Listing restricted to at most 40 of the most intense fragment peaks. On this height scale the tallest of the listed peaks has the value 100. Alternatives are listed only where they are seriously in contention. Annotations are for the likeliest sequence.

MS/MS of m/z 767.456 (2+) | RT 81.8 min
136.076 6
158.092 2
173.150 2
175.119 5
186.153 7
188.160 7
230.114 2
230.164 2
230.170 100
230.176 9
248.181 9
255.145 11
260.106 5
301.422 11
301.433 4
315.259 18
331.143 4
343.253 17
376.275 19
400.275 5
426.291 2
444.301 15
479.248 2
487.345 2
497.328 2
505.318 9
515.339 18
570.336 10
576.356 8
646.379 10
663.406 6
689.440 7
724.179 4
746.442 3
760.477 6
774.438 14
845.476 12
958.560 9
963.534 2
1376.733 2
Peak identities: 376.275 is y1+, 505.318 is y2+, 576.356 is y3+, 689.440 is y4+, 760.477 is y5+, 343.253 is b1+, 444.301 is b2+, 515.339 is b3+, 646.379 is b4+, 774.438 is b5+, 845.476 is b6+, 958.560 is b7+, 426.291 is b2-H2O+, 497.328 is b3-H2O+, 315.259 is a1+, 487.345 is a3+, 746.442 is a5+, 260.106 is MQ internal, 331.143 is AMQ internal, 230.170 is tag ion
Candidates:
* [TMT6plex]-LTAMQALAEK[TMT6plex]	99%
Chemical formula: C62[13C]8H122N14[15N]2O19S
Share of listed intensity explained: 72%
Source protein: Centrosomal protein of 57 kDa (Cep57, Q8CEE0)
Location: 199-208
Species: Mus musculus
Observed mass: 1532.897 Da

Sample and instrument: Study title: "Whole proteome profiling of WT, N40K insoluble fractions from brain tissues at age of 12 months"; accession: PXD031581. The sample is from Mus musculus. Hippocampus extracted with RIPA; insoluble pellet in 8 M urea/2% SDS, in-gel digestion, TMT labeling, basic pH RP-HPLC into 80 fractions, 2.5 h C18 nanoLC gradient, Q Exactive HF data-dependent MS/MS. Sample details: run type: fraction series; material: hippocampus; time: 12 months of age; extract: RIPA-insoluble fraction (8 M urea, 2% SDS); tmt mix: wild type and N40K transgenic; fraction: 29. The proteins underwent trypsin digestion. Acquired on Q Exactive HF with HCD.